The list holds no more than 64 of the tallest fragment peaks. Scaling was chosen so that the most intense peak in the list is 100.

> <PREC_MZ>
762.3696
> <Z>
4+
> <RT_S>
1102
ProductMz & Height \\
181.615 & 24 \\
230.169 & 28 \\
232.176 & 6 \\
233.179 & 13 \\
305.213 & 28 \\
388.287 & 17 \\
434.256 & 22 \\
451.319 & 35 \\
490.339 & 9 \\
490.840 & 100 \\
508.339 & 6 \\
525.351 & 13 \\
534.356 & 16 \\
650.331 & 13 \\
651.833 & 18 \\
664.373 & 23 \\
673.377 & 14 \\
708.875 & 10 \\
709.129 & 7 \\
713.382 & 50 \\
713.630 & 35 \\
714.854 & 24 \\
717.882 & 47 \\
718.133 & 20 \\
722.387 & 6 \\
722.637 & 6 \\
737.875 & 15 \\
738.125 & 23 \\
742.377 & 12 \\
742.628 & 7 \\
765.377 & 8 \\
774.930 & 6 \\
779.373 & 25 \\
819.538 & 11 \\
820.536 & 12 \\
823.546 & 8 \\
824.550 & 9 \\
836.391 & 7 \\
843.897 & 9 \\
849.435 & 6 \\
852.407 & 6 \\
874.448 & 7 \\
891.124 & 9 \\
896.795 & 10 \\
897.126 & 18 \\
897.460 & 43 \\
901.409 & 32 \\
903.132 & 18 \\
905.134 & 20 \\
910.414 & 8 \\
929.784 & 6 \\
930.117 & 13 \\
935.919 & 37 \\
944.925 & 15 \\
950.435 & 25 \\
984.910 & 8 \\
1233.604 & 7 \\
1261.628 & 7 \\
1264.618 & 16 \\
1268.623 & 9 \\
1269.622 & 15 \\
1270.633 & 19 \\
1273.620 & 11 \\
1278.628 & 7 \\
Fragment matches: 451.319 (y1 +K[TMTpro]), 490.840 (y3++ +PK[TMTpro]), 434.256 (b1 +[TMTpro]-E), 650.331 (b3 +SE), 779.373 (b4 +E), 836.391 (b5 +G), 950.435 (b6 +N), 651.833 (b9++ +PVR), 525.351 (y4-H3PO4++), 714.854 (b11-H3PO4++), 843.897 (b13-H3PO4++), 901.409 (b14-H3PO4++), 984.910 (b15-H3PO4++), 737.875 (p-H3PO4++++), 305.213 (tag ion), 738.125 (p-H3PO4++++ iso1)
Proposed sequence: [TMTpro]-ESEEGNPVRGS[Phospho]EEDS[Phospho]PK[TMTpro]K[TMTpro] (99%)
Modifications: a TMTpro tag on the N-terminus, phosphorylation on S11, phosphorylation on S15, a TMTpro tag on K17 and a TMTpro tag on K18
Chemical formula: C103[13C]21H205N27[15N]6O50P2
Monoisotopic mass: 3045.4515 Da
Explained intensity: 36%
Cleavages seen: 8 of 17
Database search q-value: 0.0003
Protein match: 17S U2 SnRNP complex component HTATSF1 (HTATSF1, O43719)
Taxon: Homo sapiens
Order taken from the database: S2-E3, P7-R9, G10-S15, P16-K17

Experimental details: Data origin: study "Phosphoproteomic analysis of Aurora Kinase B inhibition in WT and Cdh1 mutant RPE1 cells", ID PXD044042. The material is from Homo sapiens. Protein digestion was performed with trypsin. Recorded with HCD fragmentation (instrument: Orbitrap Eclipse).